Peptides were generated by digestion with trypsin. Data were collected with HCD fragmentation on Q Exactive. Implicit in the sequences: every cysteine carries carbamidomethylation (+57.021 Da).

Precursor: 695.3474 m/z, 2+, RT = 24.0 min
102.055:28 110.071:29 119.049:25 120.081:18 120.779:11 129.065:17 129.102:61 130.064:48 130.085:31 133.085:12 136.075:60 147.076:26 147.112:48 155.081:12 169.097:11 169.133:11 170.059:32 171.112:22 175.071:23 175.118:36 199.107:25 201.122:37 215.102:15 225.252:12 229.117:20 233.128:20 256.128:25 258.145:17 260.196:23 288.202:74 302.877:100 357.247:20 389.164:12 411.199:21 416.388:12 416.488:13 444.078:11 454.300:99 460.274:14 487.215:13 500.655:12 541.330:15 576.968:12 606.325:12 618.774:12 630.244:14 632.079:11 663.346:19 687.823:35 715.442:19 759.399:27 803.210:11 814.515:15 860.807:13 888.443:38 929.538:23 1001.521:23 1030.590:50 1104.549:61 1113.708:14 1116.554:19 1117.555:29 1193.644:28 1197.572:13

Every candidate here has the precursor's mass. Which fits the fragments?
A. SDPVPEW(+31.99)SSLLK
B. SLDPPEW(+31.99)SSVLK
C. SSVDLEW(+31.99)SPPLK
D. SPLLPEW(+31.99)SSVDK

C

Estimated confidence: 0.90
What each peak is: 147.112 (y1) | 260.196 (y2) | 357.247 (y3) | 454.300 (y4) | 541.330 (y5) | 759.399 (y6) | 888.443 (y7) | 1001.521 (y8) | 1116.554 (y9) | 175.071 (b2) | 389.164 (b4) | 129.102 (y1-18) | 130.085 (y1-17) | 256.128 (b3-18) | 147.076 (a2) | 102.055 (E immonium)